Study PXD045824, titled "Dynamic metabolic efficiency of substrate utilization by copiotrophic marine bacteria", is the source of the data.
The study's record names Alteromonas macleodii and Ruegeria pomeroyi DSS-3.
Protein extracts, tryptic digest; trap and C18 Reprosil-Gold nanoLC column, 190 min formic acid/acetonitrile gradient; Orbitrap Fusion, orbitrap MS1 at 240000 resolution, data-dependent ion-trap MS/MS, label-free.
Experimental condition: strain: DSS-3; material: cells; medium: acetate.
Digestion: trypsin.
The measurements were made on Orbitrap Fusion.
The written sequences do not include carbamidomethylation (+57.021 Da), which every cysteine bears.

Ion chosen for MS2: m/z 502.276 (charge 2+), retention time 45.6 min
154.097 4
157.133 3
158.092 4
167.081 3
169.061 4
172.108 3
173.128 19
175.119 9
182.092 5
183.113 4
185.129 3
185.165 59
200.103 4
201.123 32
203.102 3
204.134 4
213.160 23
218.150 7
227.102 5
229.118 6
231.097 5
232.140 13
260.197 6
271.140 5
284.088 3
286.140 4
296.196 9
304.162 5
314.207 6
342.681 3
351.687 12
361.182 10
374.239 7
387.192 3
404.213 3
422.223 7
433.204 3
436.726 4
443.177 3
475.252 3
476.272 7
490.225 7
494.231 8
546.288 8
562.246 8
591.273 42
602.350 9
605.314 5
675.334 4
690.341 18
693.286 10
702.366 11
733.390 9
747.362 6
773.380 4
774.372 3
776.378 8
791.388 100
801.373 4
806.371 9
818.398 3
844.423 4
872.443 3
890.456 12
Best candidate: IVTVTEEGR
Estimated confidence: 99%
PTMs: none
Chemical formula: C42H74N12O16
Monoisotopic mass: 1002.5346 Da
Backbone bonds with an ion: 8 of 8
Organism: Ruegeria pomeroyi
Measured neutral mass: 1002.537 Da
Residues whose order the peaks leave open: none
Peak annotations: 158.092 y1-NH3; 173.128 internal VT-CO; 175.119 y1; 183.113 internal VT-H2O; 185.165 a2; 201.123 internal VT; 203.102 internal TE-CO; 213.160 b2; 231.097 internal TE; 232.140 y2; 296.196 b3-H2O; 314.207 b3; 361.182 y3; 387.192 y7-H2O^2; 436.726 y8-H2O^2; 490.225 y4; 591.273 y5; 690.341 y6; 773.380 y7-H2O; 791.388 y7; 872.443 y8-H2O; 890.456 y8
Further peaks fit a co-eluting peptide: QALMEEER (2+, m/z 503.24): 200.103 b2; 304.162 y2; 433.204 y3; 562.246 y4; 693.286 y5; 806.371 y6